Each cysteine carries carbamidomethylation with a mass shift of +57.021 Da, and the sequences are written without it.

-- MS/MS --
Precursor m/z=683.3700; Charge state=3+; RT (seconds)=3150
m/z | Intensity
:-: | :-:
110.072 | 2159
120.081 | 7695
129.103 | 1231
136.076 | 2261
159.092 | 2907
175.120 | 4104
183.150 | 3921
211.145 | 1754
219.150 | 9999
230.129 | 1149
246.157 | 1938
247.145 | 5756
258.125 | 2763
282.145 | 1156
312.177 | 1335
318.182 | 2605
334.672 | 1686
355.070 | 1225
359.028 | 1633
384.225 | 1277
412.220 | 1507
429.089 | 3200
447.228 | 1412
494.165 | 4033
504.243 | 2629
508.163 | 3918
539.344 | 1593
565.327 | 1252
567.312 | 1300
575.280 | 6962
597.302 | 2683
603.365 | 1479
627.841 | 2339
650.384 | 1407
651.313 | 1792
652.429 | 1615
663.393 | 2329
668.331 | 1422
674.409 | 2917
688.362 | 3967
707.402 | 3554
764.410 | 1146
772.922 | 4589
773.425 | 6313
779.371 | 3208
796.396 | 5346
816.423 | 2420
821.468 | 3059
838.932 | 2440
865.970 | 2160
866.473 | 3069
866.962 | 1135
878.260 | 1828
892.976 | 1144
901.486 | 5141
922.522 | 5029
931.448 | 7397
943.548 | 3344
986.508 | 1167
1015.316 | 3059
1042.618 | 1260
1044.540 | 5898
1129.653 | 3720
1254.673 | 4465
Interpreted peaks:
* 175.12 = y1 +R
* 312.18 = y2 +H
* 539.34 = y4 +KV
* 652.43 = y5 +I
* 943.55 = y7 +YQ
* 1042.62 = y8 +V
* 1129.65 = y9 +S
* 565.33 = y9 2+
* 650.38 = y11 2+ +GL
* 707.40 = y12 2+ +N
* 772.92 = y13 2+ +M
* 865.97 = y14 2+ +W
* 901.49 = y15 2+ +A
* 247.15 = b2 +FV
* 318.18 = b3 +A
* 764.41 = y13-NH3 2+
* 892.98 = y15-NH3 2+
* 219.15 = a2
* 110.07 = immonium H
* 120.08 = immonium F
* 136.08 = immonium Y
* 159.09 = immonium W
* 773.43 = y13 2+ iso1
* 866.47 = y14 2+ iso1
Top candidate: FVAWMNGLSVYQIKVHR
Probability correct: 0.99
Elemental formula: C96H146N26O22S
Precursor mass error: +2.7 ppm
Bonds covered: 12 of 16
From protein: Cytoplasmic dynein 1 heavy chain 1 (DYNC1H1, Q14204)
Measured neutral mass: 2047.088 Da

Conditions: The specimen is from Homo sapiens. The protease here was trypsin. Fragmentation: HCD.